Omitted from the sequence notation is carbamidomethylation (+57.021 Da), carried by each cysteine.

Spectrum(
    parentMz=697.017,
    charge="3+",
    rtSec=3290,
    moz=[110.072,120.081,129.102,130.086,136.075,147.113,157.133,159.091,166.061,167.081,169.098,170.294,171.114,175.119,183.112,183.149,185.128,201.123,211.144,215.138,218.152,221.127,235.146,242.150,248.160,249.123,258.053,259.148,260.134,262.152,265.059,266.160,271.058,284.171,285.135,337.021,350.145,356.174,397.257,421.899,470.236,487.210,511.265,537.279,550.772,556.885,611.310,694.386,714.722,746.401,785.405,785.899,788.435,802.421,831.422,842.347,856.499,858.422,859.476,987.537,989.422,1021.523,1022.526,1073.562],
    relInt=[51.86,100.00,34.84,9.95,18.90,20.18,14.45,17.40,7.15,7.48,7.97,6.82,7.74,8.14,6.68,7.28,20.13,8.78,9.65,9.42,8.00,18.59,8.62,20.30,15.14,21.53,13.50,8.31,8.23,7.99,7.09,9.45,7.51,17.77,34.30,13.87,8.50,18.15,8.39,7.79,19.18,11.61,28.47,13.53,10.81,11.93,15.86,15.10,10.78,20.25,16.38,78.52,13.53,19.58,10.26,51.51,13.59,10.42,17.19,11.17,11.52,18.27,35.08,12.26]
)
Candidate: FHAMPEEFLQLWYLHK (prob. 99%)
Molecular formula: C102H141N23O23S
Intensity explained: 43%
Cleavages seen: 11 of 15
From protein: Alpha-N-acetylneuraminide alpha-2,8-sialyltransferase (ST8SIA1, Q92185)
Protein positions: 321-336
Neutral mass: 2088.029 Da
Residues whose order the peaks leave open: F1-H2, P5-E7, W12-Y13
Peak annotations: 120.081 [imm. F] | 110.072 [imm. H] | 842.347 [b7] | 129.102 [y1-H2O] | 285.135 [b2] | 746.401 [y5] | 147.113 [y1] | 136.075 [imm. Y] | 356.174 [b3] | 284.171 [y2] | 159.091 [imm. W] | 859.476 [y6] | 487.210 [b4] | 989.422 [b8] | 987.537 [y7] | 858.422 [y13-H2O^2] | 130.086 [y1-NH3] | 266.160 [y2-H2O] | 397.257 [y3]

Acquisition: Origin (species): Homo sapiens. Fragmentation mode: HCD.